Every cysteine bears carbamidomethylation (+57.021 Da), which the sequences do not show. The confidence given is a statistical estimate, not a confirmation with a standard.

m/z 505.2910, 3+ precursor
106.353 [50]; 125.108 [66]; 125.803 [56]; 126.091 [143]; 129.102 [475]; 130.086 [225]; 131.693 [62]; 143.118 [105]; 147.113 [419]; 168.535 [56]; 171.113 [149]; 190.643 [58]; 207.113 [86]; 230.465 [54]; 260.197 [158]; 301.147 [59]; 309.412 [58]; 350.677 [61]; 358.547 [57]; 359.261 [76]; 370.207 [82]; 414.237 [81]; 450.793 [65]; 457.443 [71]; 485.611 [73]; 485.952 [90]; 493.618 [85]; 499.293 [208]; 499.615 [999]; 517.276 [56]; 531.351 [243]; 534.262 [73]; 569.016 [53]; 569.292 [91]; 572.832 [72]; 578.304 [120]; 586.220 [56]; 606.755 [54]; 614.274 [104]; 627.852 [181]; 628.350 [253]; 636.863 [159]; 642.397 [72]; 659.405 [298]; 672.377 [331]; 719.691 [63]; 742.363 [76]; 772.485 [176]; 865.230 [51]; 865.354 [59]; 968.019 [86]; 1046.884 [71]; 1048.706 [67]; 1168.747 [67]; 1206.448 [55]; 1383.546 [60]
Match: [+42.0106]-KAQEDKLQTAVLK [99%]
Chemical formula: C66H116N18O22
Matched intensity: 73%
Backbone bonds with an ion: 10 of 12
Protein match: Caldesmon (CALD1, Q05682)
Position in protein: 422-434
Organism: Homo sapiens
Precursor neutral mass: 1512.851 Da
Residues the ladder does not order: E4-D5, T9-A10
Ions assigned:
| m/z | ion |
|---|---|
| 147.113 | y1 |
| 260.197 | y2 |
| 359.261 | y3 |
| 531.351 | y5 |
| 659.405 | y6 |
| 772.485 | y7 |
| 450.793 | y8^2+ |
| 572.832 | y10^2+ |
| 636.863 | y11^2+ |
| 672.377 | y12^2+ |
| 171.113 | b1 |
| 370.207 | b3 |
| 614.274 | b5 |
| 742.363 | b6 |
| 578.304 | b10^2+ |
| 129.102 | y1-H2O |
| 130.086 | y1-NH3 |
| 627.852 | y11-H2O^2+ |
| 628.350 | y11-NH3^2+ |
| 534.262 | b9-NH3^2+ |
| 569.292 | b10-H2O^2+ |
| 143.118 | a1 |
| 499.293 | parent-H2O^3+ |
| 499.615 | parent-NH3^3+ |
| 301.147 | internal QTA |
| 414.237 | internal LQTA |

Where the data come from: This sample is of Homo sapiens origin. Protein cleavage by trypsin. Fragmentation was done with HCD.